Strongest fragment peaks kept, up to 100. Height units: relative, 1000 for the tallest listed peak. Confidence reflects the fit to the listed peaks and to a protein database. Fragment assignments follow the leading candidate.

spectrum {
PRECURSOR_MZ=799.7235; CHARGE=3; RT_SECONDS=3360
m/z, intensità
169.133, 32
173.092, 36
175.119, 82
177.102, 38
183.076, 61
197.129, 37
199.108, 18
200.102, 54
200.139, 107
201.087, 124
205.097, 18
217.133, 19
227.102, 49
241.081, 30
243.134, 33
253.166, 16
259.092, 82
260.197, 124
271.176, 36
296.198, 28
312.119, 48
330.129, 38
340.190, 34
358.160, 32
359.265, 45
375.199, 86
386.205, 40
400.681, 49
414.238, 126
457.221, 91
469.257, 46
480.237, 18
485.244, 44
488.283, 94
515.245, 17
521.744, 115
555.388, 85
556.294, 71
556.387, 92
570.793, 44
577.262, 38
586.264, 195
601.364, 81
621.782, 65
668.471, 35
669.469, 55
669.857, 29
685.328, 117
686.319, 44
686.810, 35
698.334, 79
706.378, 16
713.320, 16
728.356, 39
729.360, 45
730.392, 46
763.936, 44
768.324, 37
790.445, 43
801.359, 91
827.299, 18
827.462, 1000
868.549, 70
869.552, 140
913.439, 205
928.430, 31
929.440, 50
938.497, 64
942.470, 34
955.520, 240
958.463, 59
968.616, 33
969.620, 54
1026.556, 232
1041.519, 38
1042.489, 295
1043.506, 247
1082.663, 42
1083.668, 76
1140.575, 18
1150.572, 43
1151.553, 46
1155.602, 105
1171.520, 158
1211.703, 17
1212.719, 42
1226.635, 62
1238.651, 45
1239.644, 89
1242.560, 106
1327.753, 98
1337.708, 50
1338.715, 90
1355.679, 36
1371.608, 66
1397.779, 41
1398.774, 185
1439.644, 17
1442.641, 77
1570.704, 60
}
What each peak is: 175.119 = y(1) +R; 375.199 = y(3) +AE; 488.283 = y(4) +L; 601.364 = y(5) +I; 827.462 = y(7) +PE; 414.238 = y(7)^2; 955.520 = y(8) +Q; 1026.556 = y(9) +A; 1155.602 = y(10) +E; 1226.635 = y(11) +A; 1355.679 = y(12) +E; 485.244 = b(4); 685.328 = b(6) +AE; 400.681 = b(7)^2 +D; 913.439 = b(8) +L; 457.221 = b(8)^2; 1042.489 = b(9) +E; 521.744 = b(9)^2; 1171.520 = b(10) +E; 586.264 = b(10)^2; 1242.560 = b(11) +A; 621.782 = b(11)^2; 1371.608 = b(12) +E; 1442.641 = b(13) +A; 1570.704 = b(14) +Q; 938.497 = y(8)-NH3; 469.257 = y(8)-H2O^2; 577.262 = b(10)-H2O^2; 173.092 = AE-CO internal; 183.076 = AE-H2O internal; 199.108 = PE-CO internal; 200.102 = QA internal; 201.087 = AE internal; 227.102 = PE internal; 241.081 = EE-H2O internal; 243.134 = LE internal; 259.092 = EE internal; 312.119 = EEA-H2O internal; 330.129 = EEA internal; 340.190 = PEI internal; 358.160 = EDL internal
Putative IDs: {"REQAAEDLEEAEAQPEILAER": "firm"}
Modifications: none
Theoretical neutral mass: 2396.1456 Da
Error: +1.3 ppm
Explained intensity: 59%
Measured neutral mass: 2396.149 Da
Stretches of unproven order: R1-A4, A5-E6, P15-E16, A19-E20
Likely interfering peptide: AKADENVAELPVVIK, charge 2, m/z 798.45; its peaks: 200.139 = b(2); 260.197 = y(2); 271.176 = b(3); 359.265 = y(3); 386.205 = b(4); 515.245 = b(5); 555.388 = y(5); 668.471 = y(6); 728.356 = b(7); 868.549 = y(8); 1041.519 = b(10)

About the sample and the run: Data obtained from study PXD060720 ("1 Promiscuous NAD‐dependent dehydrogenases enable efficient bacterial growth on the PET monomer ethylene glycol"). The biological material was derived from Paracoccus denitrificans SD1. The sample: material: cells. Cleavage enzyme: trypsin. Instrument = Orbitrap Exploris 480; fragmentation = HCD.